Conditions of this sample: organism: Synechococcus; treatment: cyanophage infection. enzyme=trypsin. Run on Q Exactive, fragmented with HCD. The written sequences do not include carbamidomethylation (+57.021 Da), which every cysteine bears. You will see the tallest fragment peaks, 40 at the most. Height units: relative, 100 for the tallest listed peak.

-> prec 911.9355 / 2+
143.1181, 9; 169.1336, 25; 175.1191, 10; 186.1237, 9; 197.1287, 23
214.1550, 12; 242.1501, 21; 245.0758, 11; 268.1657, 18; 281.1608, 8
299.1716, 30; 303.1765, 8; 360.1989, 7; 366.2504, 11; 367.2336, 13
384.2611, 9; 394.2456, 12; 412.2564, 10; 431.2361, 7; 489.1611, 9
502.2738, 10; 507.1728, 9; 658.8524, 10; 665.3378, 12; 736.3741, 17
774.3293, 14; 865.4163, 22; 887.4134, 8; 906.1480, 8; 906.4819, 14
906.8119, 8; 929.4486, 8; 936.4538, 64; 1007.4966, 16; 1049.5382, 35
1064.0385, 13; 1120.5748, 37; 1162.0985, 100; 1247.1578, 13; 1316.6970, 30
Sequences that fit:
* EDFDPVAIAEAYAAGGAR, 99%
Modifications: none
Elemental formula: C80H119N21O28
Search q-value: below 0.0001
Residues whose order the peaks leave open: E1-D2, F3-D4, P5-V6, G16-A17
Assignments: y1 at 175.12; y3 at 303.18; y4 at 360.20; y5 at 431.24; y6 at 502.27; y7 at 665.34; y8 at 736.37; y9 at 865.42; y10 at 936.45; y11 at 1049.54; y12 at 1120.57; y14 at 1316.70; y14++ at 658.85; b2 at 245.08; b4 at 507.17; b7 at 774.33; b8 at 887.41; b4-H2O at 489.16; int(PV-CO) at 169.13; int(PV) at 197.13; int(PVA) at 268.17